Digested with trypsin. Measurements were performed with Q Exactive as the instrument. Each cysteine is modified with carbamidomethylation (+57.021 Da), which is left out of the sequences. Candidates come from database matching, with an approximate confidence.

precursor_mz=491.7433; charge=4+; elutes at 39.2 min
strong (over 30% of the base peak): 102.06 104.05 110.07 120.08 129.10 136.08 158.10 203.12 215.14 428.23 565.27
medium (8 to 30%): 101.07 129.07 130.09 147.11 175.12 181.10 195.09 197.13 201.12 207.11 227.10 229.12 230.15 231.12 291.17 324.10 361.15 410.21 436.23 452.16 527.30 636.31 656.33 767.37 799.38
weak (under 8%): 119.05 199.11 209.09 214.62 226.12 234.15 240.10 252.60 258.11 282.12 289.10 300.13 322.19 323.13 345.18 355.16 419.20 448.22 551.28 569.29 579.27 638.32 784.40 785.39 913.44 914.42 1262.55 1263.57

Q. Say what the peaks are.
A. 102.06 is immonium E; 104.05 is immonium M; 110.07 is immonium H; 120.08 is immonium F; 129.10 is y1-H2O; 130.09 is y1-NH3; 147.11 is y1; 195.09 is internal HG; 197.13 is internal LT-H2O; 201.12 is internal VE-CO; 203.12 is a2; 214.62 is y4^2; 215.14 is internal LT; 229.12 is internal VE; 230.15 is internal TK; 231.12 is b2; 234.15 is y2; 240.10 is internal EQ-H2O; 258.11 is internal EQ; 282.12 is internal HGS; 291.17 is y3; 345.18 is internal TKD; 410.21 is y4-H2O; 428.23 is y4; 448.22 is y8-H2O^2; 527.30 is y5; 565.27 is y10-H2O^2; 767.37 is y7-NH3; 784.40 is y7; 913.44 is y8

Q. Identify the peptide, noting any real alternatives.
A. MVELTKDSFEQEVHGSK
Confidence in the match: 99%
Alternatives: -

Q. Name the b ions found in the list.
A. b2.

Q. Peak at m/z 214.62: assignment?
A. Peak m/z 214.62 -> y4^2: the last 4 residues (HGSK), charge 2+.